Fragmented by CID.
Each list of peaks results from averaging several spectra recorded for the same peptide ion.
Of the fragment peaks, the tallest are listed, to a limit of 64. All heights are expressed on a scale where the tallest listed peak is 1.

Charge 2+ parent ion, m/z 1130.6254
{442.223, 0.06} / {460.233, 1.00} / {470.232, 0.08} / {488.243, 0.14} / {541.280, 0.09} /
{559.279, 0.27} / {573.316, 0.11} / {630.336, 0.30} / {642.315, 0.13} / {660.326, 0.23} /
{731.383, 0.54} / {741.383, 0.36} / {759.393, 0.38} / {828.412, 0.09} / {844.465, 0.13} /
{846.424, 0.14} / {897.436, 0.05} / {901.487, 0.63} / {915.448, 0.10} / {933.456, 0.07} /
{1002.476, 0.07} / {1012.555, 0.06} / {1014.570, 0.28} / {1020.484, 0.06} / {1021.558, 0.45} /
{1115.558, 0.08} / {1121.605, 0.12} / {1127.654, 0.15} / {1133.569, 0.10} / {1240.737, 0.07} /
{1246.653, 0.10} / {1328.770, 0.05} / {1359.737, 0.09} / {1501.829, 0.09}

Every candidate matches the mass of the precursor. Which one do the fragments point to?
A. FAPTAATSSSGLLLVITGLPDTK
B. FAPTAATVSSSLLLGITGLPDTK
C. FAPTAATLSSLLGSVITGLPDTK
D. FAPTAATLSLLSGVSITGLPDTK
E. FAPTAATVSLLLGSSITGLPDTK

Final answer: B, FAPTAATVSSSLLLGITGLPDTK. Match counts for b and y ions: 9 for A, 21 for B, 9 for C, 9 for D and 12 for E.

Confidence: 0.99
Assignments:
442.223 → y4-18
460.233 → y4
470.232 → b5-18
488.243 → b5
559.279 → b6
573.316 → y5
630.336 → y6
642.315 → b7-18
660.326 → b7
731.383 → y7
741.383 → b8-18
759.393 → b8
828.412 → b9-18
844.465 → y8
846.424 → b9
901.487 → y9
915.448 → b10-18
933.456 → b10
1002.476 → b11-18
1012.555 → y21-18^2
1014.570 → y10
1020.484 → b11
1021.558 → y21^2
1115.558 → b12-18
1121.605 → precursor-18^2
1127.654 → y11
1133.569 → b12
1240.737 → y12
1246.653 → b13
1359.737 → b14
1501.829 → y15